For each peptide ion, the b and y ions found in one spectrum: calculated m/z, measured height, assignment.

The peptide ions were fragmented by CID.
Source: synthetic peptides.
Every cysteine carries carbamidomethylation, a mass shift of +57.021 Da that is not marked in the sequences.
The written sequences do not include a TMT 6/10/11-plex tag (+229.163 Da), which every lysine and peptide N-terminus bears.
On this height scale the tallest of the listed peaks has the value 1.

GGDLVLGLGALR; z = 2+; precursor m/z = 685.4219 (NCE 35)
287.192,0.020 "b1"|288.203,0.010 "y2"|344.213,0.040 "b2"|399.763,0.050 "y8^2"|416.262,0.050 "y4"|459.240,1.000 "b3"|529.346,0.030 "y5"|542.330,0.010 "y11^2"
572.324,0.170 "b4"|586.367,0.160 "y6"|671.393,0.330 "b5"|699.451,0.200 "y7"|784.477,0.260 "b6"|798.520,0.120 "y8"|841.498,0.230 "b7"|911.604,0.980 "y9"
954.582,0.130 "b8"|1011.604,0.090 "b9"|1026.631,0.020 "y10"|1082.641,0.170 "b10"|1083.652,0.130 "y11"|1195.725,0.150 "b11"

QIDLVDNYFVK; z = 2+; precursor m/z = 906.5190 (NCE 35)
358.229,0.220 "b1"|376.276,0.300 "y1"|471.313,0.140 "b2"|475.344,0.160 "y2"|586.340,1.000 "b3"|622.413,0.210 "y3"|671.366,0.020 "y9^2"|699.424,0.280 "b4"
785.476,0.120 "y4"|798.492,0.270 "b5"|899.519,0.300 "y5"|913.519,0.530 "b6"|1014.546,0.310 "y6"|1027.562,0.110 "b7"|1113.614,0.200 "y7"|1190.625,0.140 "b8"
1226.698,0.600 "y8"|1337.694,0.130 "b9"|1341.725,0.200 "y9"|1436.762,0.190 "b10"|1454.809,0.170 "y10"

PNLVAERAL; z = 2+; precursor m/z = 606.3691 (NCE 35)
359.240,0.333 "y3"|441.266,0.067 "b2"|505.303,1.000 "b7^2"|540.822,0.400 "b8^2"|554.350,0.200 "b3"|559.320,0.133 "y5"|653.418,0.467 "b4"|658.388,0.133 "y6"
724.456,0.267 "b5"|771.472,0.067 "y7"|853.498,0.533 "b6"

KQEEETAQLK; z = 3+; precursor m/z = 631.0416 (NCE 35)
294.218,0.020 "b1^2"|344.731,0.040 "y4^2"|358.247,0.060 "b2^2"|376.276,0.290 "y1"|422.768,0.110 "b3^2"|459.777,0.010 "y6^2"|487.290,0.200 "b4^2"|489.360,0.160 "y2"
551.811,0.330 "b5^2"|587.428,0.110 "b1"|588.819,0.140 "y8^2"|602.335,1.000 "b6^2"|617.418,0.170 "y3"|637.853,0.070 "b7^2"|688.456,0.220 "y4"|701.883,0.330 "b8^2"
715.487,0.020 "b2"|758.425,0.120 "b9^2"|789.503,0.170 "y5"|844.529,0.020 "b3"|918.546,0.090 "y6"|973.572,0.020 "b4"|1047.588,0.050 "y7"|1102.615,0.050 "b5"
1176.631,0.020 "y8"|1274.699,0.010 "b7"|1402.758,0.010 "b8"

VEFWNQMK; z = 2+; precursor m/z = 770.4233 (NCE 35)
329.239,0.490 "b1"|375.212,0.030 "y4^2"|376.276,0.580 "y1"|458.281,1.000 "b2"|507.316,0.470 "y2"|541.786,0.040 "y6^2"|605.350,0.790 "b3"|606.308,0.080 "y7^2"
635.375,0.330 "y3"|749.418,0.800 "y4"|791.429,0.360 "b4"|905.472,0.270 "b5"|935.497,0.690 "y5"|1033.530,0.420 "b6"|1082.565,0.960 "y6"|1164.571,0.370 "b7"
1211.608,0.900 "y7"

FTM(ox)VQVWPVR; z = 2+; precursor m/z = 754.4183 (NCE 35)
274.187,0.020 "y2"|328.698,0.040 "y5^2"|371.240,0.620 "y3"|377.239,0.920 "b1"|392.727,0.010 "y6^2"|442.261,0.050 "y7^2"|478.286,0.450 "b2"|557.319,0.920 "y4"
566.303,0.040 "y9^2"|625.322,0.250 "b3"|656.388,0.280 "y5"|724.390,0.320 "b4"|784.446,0.530 "y6"|852.449,0.460 "b5"|883.515,0.420 "y7"|951.517,0.940 "b6"
1030.550,0.260 "y8"|1131.598,0.620 "y9"|1137.596,1.000 "b7"|1333.718,0.490 "b9"

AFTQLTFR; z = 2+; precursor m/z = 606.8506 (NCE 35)
175.119,0.100 "y1"|301.207,0.400 "b1"|322.187,0.100 "y2"|423.235,0.130 "y3"|448.276,0.350 "b2"|536.319,0.120 "y4"|549.323,0.260 "b3"|664.378,0.160 "y5"
677.382,1.000 "b4"|765.425,0.430 "y6"|790.466,0.780 "b5"|891.514,0.800 "b6"|912.494,0.850 "y7"|1038.582,0.200 "b7"